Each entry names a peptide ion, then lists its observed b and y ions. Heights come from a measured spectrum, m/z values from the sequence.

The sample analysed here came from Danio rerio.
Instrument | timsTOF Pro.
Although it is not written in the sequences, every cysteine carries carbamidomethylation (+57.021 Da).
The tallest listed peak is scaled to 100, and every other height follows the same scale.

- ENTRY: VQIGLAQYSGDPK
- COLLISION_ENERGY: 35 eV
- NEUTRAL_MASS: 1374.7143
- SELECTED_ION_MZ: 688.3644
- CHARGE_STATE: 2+
(228.1343, 90) = b2, (244.1656, 28) = y2,
(341.2183, 100) = b3, (398.2398, 11) = b4,
(416.2140, 28) = y4, (503.2460, 63) = y5,
(511.3239, 38) = b5, (582.3610, 70) = b6,
(666.3093, 29) = y6, (710.4196, 12) = b7,
(794.3679, 27) = y7, (865.4050, 35) = y8,
(978.4891, 28) = y9, (1035.5105, 28) = y10,
(1132.5634, 13) = b11, (1148.5946, 13) = y11,
(1276.6532, 26) = y12
END

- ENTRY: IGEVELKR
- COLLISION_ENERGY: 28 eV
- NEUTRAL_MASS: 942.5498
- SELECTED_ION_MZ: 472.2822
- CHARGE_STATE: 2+
(300.1554, 23) = b3, (303.2139, 24) = y2,
(416.2980, 40) = y3, (528.2664, 13) = b5,
(545.3406, 78) = y4, (644.4090, 90) = y5,
(773.4516, 23) = y6, (830.4730, 100) = y7
END

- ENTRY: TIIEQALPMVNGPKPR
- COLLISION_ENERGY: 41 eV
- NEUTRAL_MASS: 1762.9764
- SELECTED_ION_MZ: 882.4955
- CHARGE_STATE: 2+
(215.1390, 5) = b2, (272.1717, 2) = y2,
(328.2231, 14) = b3, (400.2667, 1) = y3,
(457.2657, 13) = b4, (497.3195, 2) = y4,
(554.3409, 8) = y5, (585.3243, 10) = b5,
(656.3614, 37) = b6, (668.3839, 13) = y6,
(767.4523, 7) = y7, (769.4454, 15) = b7,
(866.4982, 1) = b8, (898.4927, 4) = y8,
(995.5455, 100) = y9, (997.5387, 5) = b9,
(1096.6071, 2) = b10, (1108.6295, 16) = y10,
(1179.6666, 17) = y11, (1267.6715, 1) = b12,
(1307.7252, 5) = y12, (1436.7678, 3) = y13,
(1492.8192, 2) = b14, (1549.8519, 3) = y14
END

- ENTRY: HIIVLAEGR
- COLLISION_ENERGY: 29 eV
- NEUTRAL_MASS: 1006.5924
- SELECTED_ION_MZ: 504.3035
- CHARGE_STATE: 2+
(232.1404, 76) = y2, (251.1503, 23) = b2,
(361.1830, 7) = y3, (364.2343, 30) = b3,
(432.2201, 53) = y4, (463.3027, 31) = b4,
(545.3042, 29) = y5, (576.3868, 31) = b5,
(644.3726, 48) = y6, (647.4239, 17) = b6,
(757.4567, 57) = y7, (870.5407, 100) = y8
END

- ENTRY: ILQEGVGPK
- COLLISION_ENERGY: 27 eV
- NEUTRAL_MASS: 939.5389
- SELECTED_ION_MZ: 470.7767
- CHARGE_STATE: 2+
(244.1656, 29) = y2, (301.1870, 83) = y3,
(400.2554, 22) = y4, (457.2769, 73) = y5,
(586.3195, 100) = y6, (640.3665, 36) = b6,
(697.3879, 26) = b7, (714.3781, 70) = y7,
(794.4407, 20) = b8, (827.4622, 26) = y8
END

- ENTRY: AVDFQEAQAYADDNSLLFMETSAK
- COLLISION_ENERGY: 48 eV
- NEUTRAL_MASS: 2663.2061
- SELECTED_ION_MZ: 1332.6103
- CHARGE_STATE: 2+
(286.1397, 46) = b3, (305.1819, 27) = y3,
(406.2296, 70) = y4, (433.2082, 24) = b4,
(535.2722, 82) = y5, (561.2667, 29) = b5,
(666.3127, 55) = y6, (690.3093, 100) = b6,
(761.3464, 23) = b7, (813.3811, 12) = y7,
(889.4050, 27) = b8, (926.4652, 14) = y8,
(960.4421, 58) = b9, (1039.5492, 25) = y9,
(1123.5055, 26) = b10, (1126.5813, 11) = y10,
(1194.5426, 26) = b11, (1355.6511, 11) = y12,
(1424.5964, 11) = b13, (1541.7152, 32) = y14
END

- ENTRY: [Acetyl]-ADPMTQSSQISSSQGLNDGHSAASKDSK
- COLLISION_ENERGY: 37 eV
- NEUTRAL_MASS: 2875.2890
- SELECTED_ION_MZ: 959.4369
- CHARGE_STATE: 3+
(229.0819, 30) = b2, (234.1448, 96) = y2,
(326.1347, 75) = b3, (457.1751, 78) = b4,
(465.7356, 83) = y9^2+, (494.2463, 68) = y10^2+,
(551.7598, 56) = y11^2+, (558.2228, 69) = b5,
(564.2988, 14) = y5, (608.7812, 68) = y12^2+,
(635.3359, 39) = y6, (686.2814, 29) = b6,
(693.8340, 49) = y14^2+, (706.3730, 30) = y7,
(757.8633, 73) = y15^2+, (773.3134, 53) = b7,
(801.3793, 57) = y16^2+, (844.8953, 18) = y17^2+,
(888.4114, 68) = y18^2+, (930.4639, 12) = y9,
(944.9534, 70) = y19^2+, (987.4854, 44) = y10,
(1008.9827, 45) = y20^2+, (1052.4987, 36) = y21^2+,
(1096.0148, 16) = y22^2+, (1101.4882, 16) = b10,
(1102.5123, 45) = y11, (1160.0439, 49) = y23^2+,
(1210.5679, 61) = y24^2+, (1276.0881, 100) = y25^2+,
(1322.0830, 58) = b26^2+, (1324.6145, 25) = y26^2+
END

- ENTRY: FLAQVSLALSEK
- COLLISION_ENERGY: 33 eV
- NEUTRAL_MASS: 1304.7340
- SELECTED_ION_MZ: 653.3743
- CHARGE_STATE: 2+
(261.1598, 58) = b2, (332.1969, 37) = b3,
(363.1874, 53) = y3, (460.2554, 38) = b4,
(476.2715, 52) = y4, (547.3086, 39) = y5,
(559.3239, 10) = b5, (646.3559, 9) = b6,
(660.3926, 9) = y6, (747.4247, 42) = y7,
(759.4399, 8) = b7, (830.4771, 33) = b8,
(846.4931, 100) = y8, (974.5517, 19) = y9,
(1045.5887, 30) = y10, (1158.6729, 55) = y11,
(1159.6357, 17) = b11
END

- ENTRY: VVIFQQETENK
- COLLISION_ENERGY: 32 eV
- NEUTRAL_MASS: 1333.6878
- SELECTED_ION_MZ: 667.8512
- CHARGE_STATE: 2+
(199.1441, 95) = b2, (261.1557, 40) = y2,
(312.2282, 56) = b3, (390.1983, 33) = y3,
(459.2966, 12) = b4, (491.2460, 97) = y4,
(587.3552, 27) = b5, (620.2886, 48) = y5,
(715.4138, 74) = b6, (748.3472, 12) = y6,
(844.4564, 12) = b7, (876.4058, 63) = y7,
(945.5040, 12) = b8, (1023.4742, 100) = y8,
(1136.5582, 62) = y9
END

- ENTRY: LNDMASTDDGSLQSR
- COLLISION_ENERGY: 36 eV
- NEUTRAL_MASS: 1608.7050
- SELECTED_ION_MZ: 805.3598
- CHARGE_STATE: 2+
(262.1510, 74) = y2, (343.1612, 100) = b3,
(390.2096, 51) = y3, (474.2017, 49) = b4,
(503.2936, 8) = y4, (545.2388, 40) = b5,
(590.3256, 24) = y5, (632.2708, 24) = b6,
(647.3471, 24) = y6, (733.3185, 30) = b7,
(762.3741, 47) = y7, (877.4010, 20) = y8,
(963.3724, 27) = b9, (978.4487, 21) = y9,
(1065.4807, 54) = y10, (1136.5178, 27) = y11,
(1267.5583, 35) = y12, (1382.5852, 9) = y13
END

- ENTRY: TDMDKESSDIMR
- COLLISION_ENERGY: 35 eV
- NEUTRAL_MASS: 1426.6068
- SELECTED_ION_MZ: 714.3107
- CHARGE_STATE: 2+
(306.1594, 100) = y2, (621.3025, 83) = y5,
(708.3345, 27) = y6, (837.3771, 83) = y7,
(965.4720, 44) = y8
END

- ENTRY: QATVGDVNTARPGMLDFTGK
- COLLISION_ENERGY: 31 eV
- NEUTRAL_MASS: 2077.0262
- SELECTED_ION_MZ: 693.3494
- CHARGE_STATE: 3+
(200.1030, 25) = b2, (305.1819, 78) = y3,
(452.2504, 7) = y4, (483.2417, 52) = y9^2+,
(557.2860, 60) = b11^2+, (561.2922, 22) = y10^2+,
(567.2773, 20) = y5, (572.2675, 75) = b6,
(596.8108, 32) = y11^2+, (647.3347, 72) = y12^2+,
(680.3614, 45) = y6, (704.3561, 35) = y13^2+,
(753.8903, 83) = y14^2+, (756.3854, 40) = b15^2+,
(811.4019, 54) = y7, (811.4037, 35) = y15^2+,
(839.9145, 100) = y16^2+, (887.4330, 40) = b17^2+,
(889.4487, 44) = y17^2+, (939.9725, 49) = y18^2+,
(965.4761, 44) = y9, (966.4677, 9) = b19^2+,
(975.4911, 37) = y19^2+, (1121.5771, 26) = y10,
(1192.6143, 19) = y11, (1407.7050, 17) = y13
END

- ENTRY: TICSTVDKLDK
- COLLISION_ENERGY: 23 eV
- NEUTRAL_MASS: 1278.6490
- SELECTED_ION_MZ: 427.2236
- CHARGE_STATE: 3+
(262.1397, 22) = y2, (309.6765, 33) = y5^2+,
(359.2107, 28) = y6^2+, (375.1697, 23) = b3,
(375.2238, 25) = y3, (409.7346, 14) = y7^2+,
(453.2505, 36) = y8^2+, (462.2017, 5) = b4,
(503.3188, 36) = y4, (533.2659, 100) = y9^2+,
(563.2494, 18) = b5, (567.2790, 13) = b10^2+,
(589.8079, 25) = y10^2+, (618.3457, 45) = y5,
(717.4141, 21) = y6, (818.4618, 49) = y7,
(905.4938, 19) = y8, (1065.5245, 5) = y9
END

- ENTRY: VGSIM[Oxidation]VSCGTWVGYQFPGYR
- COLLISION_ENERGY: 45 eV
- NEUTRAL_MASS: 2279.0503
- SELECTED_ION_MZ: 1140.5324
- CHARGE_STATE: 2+
(395.2037, 80) = y3, (492.2565, 84) = y4,
(504.2487, 100) = b5, (603.3171, 77) = b6,
(639.3250, 72) = y5, (690.3491, 15) = b7,
(767.3835, 71) = y6, (850.3798, 33) = b8,
(930.4468, 39) = y7, (987.4683, 20) = y8,
(1008.4489, 46) = b10, (1086.5367, 16) = y9,
(1194.5282, 38) = b11, (1272.6160, 75) = y10,
(1293.5966, 56) = b12, (1350.6180, 20) = b13,
(1430.6852, 15) = y12, (1641.7400, 33) = b15
END